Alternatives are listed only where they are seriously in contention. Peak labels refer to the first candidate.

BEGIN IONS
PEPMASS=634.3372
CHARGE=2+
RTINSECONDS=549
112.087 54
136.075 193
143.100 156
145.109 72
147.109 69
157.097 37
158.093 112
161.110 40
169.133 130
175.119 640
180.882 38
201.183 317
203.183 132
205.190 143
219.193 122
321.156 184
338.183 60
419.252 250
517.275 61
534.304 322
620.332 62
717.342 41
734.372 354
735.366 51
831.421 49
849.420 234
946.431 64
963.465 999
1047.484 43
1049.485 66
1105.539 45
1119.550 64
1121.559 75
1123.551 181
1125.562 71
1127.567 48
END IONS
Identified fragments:
y1 175.119
b4 734.372
y4 534.304
b1 419.252
y7 849.420
imm(Y) 136.075
y2-NH3 321.156
y1-NH3 158.093
b3 620.332
y4-NH3 517.275
y2 338.183
imm(R-NH3) 112.087
b5 831.421
b4-NH3 717.342
Peptide: (+304.21)-NSNNPVYR [0.99]
Elemental formula: C47[13C]7H86N17[15N]O17
Theoretical neutral mass: 1266.6624 Da
Precursor error: -2.0 ppm
Intensity explained: 47%
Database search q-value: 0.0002
Neutral mass: 1266.660 Da
Residues the ladder does not order: S2-N3

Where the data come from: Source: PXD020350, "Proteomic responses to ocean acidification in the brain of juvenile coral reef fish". Source organism: Acanthochromis polyacanthus. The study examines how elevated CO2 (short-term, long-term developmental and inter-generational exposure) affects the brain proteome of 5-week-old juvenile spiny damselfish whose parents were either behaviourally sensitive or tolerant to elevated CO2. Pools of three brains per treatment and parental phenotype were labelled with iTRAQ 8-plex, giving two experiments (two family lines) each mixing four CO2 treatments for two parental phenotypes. Sample details: material: whole brain; time: juvenile, 5 weeks old; extract: protein, tryptic peptides, SCX fractionated; mixed channels: control and elevated CO2 (short-term, long-term, inter-generational) for sensitive and tolerant parental phenotypes. Digestion enzyme: trypsin. Measured on Q Exactive HF.